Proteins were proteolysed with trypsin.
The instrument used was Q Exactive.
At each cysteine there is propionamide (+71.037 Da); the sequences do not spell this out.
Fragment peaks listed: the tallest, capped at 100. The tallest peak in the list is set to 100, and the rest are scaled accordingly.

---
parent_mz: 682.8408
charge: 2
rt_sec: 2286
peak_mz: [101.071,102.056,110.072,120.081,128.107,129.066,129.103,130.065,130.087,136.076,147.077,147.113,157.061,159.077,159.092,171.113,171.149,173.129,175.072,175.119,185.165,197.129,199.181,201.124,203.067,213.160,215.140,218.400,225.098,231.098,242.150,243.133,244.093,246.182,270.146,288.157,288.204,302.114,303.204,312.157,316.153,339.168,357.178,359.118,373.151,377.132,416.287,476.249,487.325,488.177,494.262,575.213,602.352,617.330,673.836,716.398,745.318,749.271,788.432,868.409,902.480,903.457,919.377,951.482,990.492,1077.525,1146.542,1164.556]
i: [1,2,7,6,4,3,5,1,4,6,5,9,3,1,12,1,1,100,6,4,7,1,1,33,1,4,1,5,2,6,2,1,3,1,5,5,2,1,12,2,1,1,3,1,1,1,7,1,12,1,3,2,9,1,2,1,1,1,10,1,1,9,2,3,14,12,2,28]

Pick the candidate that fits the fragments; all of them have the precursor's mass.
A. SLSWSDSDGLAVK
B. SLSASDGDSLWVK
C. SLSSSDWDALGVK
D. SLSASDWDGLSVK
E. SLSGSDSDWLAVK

SLSSSDWDALGVK, candidate C. Matched b and y ion counts: 8 for A, 6 for B, 13 for C, 7 for D and 6 for E.

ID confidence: confident
Matched peaks: 129.103 [y1-H2O], 130.087 [y1-NH3], 147.077 [SS-CO internal], 147.113 [y1], 157.061 [SS-H2O internal], 159.092 [immonium W], 171.113 [LG internal], 173.129 [a2], 175.072 [SS internal], 201.124 [b2], 203.067 [SD internal], 242.150 [ALG internal], 246.182 [y2], 270.146 [b3-H2O], 288.157 [b3], 302.114 [DW internal], 303.204 [y3], 357.178 [b4-H2O], 373.151 [WDA internal], 377.132 [SSSD internal], 416.287 [y4], 487.325 [y5], 488.177 [DWDA internal], 602.352 [y6], 673.836 [p-H2O++], 745.318 [b7-H2O], 788.432 [y7], 903.457 [y8], 990.492 [y9], 1077.525 [y10], 1146.542 [y11-H2O], 1164.556 [y11]